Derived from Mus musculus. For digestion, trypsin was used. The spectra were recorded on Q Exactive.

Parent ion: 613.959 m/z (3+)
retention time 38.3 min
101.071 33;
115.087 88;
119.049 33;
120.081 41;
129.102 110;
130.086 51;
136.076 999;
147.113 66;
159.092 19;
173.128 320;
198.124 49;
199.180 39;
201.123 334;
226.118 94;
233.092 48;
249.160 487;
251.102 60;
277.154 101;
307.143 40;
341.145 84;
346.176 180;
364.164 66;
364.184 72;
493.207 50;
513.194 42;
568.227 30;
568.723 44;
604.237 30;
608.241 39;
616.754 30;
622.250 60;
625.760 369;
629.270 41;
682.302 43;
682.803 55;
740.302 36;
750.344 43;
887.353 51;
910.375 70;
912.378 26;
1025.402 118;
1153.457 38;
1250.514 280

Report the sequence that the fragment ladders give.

The neutral mass calculated from the precursor m/z 613.959 and charge 3+ is 1838.855 Da.

Take water plus a proton (19.018) as the start and read the y series from the C-terminus:
y1 147.113: +128.095 = K
y2 307.143: +160.030 = C(+57.02)
y3 364.164: +57.021 = G
y4 493.207: +129.043 = E
y5 622.250: +129.043 = E
y6 750.344: +128.094 = K
y7 910.375: +160.031 = C(+57.02)
y8 1025.402: +115.027 = D
y9 1153.457: +128.055 = Q
y10 1250.514: +97.057 = P
Delta mass, final y ion to intact peptide (MH+): 589.35 = unidentified residues

b series read N-terminus first; origin at a proton (1.007):
b2 277.154: +276.147 = a gap that may be L/I + Y (this step gives no order)
b3 364.184: +87.030 = S

The complement of y 1250.514 lies 226.17 from b 364.184: maybe L/I + L/I

These steps get as far as (276.147 Da)S(226.17 Da)PQDC[+57.0215]KEEGC[+57.0215]K, leaving the gaps open.

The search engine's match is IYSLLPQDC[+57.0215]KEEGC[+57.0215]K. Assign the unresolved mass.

276.147: IY, 276.147 by calculation
226.17: LL, 226.168 by calculation
Its calculated mass is 1838.854 Da, and the precursor gives 1838.855.

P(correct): 0.99
Fragment assignments: imm. Q (101.07), y1-H2O+ (129.10), y1-NH3+ (130.09), imm. Y (136.08), y1+ (147.11), int. SL-CO (173.13), int. PQ-CO (198.12), int. SL (201.12), int. PQ (226.12), int. YS-H2O (233.09), a2+ (249.16), int. YS (251.10), b2+ (277.15), y2+ (307.14), int. PQD (341.15), b3-H2O+ (346.18), y3+ (364.16), b3+ (364.18), y4+ (493.21), y9-H2O++ (568.23), y9-NH3++ (568.72), y5-H2O+ (604.24), y10-H2O++ (616.75), y5+ (622.25), y10++ (625.76), int. PQDC[+57.0215]K (629.27), y11++ (682.30), y11++ 13C (682.80), y6+ (750.34), y7+ (910.38), y8+ (1025.40), y9+ (1153.46), y10+ (1250.51)